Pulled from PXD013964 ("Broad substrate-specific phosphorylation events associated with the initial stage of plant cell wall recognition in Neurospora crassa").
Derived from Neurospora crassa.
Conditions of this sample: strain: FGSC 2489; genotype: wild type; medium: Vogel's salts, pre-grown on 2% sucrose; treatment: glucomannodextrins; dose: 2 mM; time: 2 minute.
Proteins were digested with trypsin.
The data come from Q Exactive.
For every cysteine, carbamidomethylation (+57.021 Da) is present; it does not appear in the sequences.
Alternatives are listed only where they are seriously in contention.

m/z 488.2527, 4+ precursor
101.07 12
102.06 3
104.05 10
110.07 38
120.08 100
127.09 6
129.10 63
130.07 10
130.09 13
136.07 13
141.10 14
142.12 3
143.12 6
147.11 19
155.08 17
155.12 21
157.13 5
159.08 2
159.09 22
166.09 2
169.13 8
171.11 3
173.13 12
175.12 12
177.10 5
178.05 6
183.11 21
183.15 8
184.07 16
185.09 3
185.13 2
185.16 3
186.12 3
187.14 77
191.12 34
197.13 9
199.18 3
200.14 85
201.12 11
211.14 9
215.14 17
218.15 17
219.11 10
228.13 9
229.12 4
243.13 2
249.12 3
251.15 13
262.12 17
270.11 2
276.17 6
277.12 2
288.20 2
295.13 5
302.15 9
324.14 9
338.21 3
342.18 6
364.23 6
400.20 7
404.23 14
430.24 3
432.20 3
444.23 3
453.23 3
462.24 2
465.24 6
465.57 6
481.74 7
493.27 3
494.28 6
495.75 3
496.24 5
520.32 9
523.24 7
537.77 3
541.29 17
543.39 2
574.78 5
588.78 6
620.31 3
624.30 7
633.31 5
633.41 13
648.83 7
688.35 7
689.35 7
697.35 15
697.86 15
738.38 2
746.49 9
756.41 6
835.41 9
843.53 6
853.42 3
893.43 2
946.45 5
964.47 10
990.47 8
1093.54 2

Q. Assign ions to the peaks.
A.
- 147.11: y1 +K
- 218.15: y2 +A
- 404.23: y3 +W
- 541.29: y4 +H
- 688.35: y5 +F
- 835.41: y6 +F
- 964.47: y7 +E
- 620.31: y9²⁺ +FK
- 648.83: y10²⁺ +G
- 697.35: y11²⁺ +P
- 465.24: y11³⁺
- 228.13: b2 +NI
- 129.10: y1-H2O
- 130.09: y1-NH3
- 201.12: y2-NH3
- 946.45: y7-H2O
- 853.42: y14-NH3²⁺
- 893.43: b15-H2O²⁺
- 200.14: a2
- 270.11: int DPG
- 302.15: int PGF
- 430.24: int PGFK
- 432.20: int FFH
- 462.24: int GFKE
- 102.06: imm. E
- 110.07: imm. H
- 120.08: imm. F
- 159.09: imm. W
- 465.57: y11³⁺ isotope
- 697.86: y11²⁺ isotope

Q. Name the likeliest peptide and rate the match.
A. NITLDPGFKEFFHWAK [99%]

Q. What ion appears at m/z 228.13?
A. m/z 228.13 corresponds to b2, i.e. the first 2 residues (NI), charge 1+.